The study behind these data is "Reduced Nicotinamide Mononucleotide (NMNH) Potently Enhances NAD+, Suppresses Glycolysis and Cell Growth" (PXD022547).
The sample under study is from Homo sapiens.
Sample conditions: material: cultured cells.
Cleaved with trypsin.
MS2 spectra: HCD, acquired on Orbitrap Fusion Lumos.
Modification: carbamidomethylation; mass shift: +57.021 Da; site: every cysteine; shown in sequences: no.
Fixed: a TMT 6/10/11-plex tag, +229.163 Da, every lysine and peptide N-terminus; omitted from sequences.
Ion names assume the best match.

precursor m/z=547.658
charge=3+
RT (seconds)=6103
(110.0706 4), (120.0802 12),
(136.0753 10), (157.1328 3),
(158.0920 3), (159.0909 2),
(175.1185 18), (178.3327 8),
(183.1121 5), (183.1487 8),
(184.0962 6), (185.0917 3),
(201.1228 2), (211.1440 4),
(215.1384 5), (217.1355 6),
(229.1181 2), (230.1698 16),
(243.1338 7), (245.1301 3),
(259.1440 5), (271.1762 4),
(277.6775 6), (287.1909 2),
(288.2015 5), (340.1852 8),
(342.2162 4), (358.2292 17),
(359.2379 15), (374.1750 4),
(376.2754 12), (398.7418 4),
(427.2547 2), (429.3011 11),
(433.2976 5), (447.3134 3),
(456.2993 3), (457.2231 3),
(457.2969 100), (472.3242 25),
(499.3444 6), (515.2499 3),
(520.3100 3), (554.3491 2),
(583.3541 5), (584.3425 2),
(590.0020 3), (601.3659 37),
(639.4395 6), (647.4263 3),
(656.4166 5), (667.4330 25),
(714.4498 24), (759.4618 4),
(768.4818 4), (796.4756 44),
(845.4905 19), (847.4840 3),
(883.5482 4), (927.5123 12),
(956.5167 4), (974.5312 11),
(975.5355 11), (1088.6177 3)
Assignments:
- 158.09: y1-NH3
- 175.12: y1
- 183.15: int PL-CO
- 211.14: int PL
- 215.14: int LE-CO
- 217.14: int ML-CO
- 230.17: whole tag
- 243.13: int LE
- 245.13: int ML
- 271.18: y2-NH3
- 287.19: b1
- 288.20: y2
- 340.19: int PLE
- 342.22: y3-NH3
- 358.23: b2
- 359.24: y3
- 374.18: int LEM
- 427.25: int LEIA
- 429.30: a3
- 457.30: b3
- 472.32: y4
- 554.35: b4
- 583.35: y5-H2O
- 584.34: y5-NH3
- 601.37: y5
- 639.44: a5
- 667.43: b5
- 714.45: y6
- 768.48: a6
- 796.48: b6
- 845.49: y7
- 927.51: b7
- 956.52: y8-H2O
- 974.53: y8
- 975.54: y8 13C
Best candidate: GAVPLEMLEIALR (prob. 99%)
Modifications: only the fixed ones; Monoisotopic mass: 1639.9534 Da; Bonds covered: 12 of 12; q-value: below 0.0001; Protein: Dual specificity protein kinase TTK (TTK, P33981); Protein's organism: Homo sapiens; Precursor neutral mass: 1639.952 Da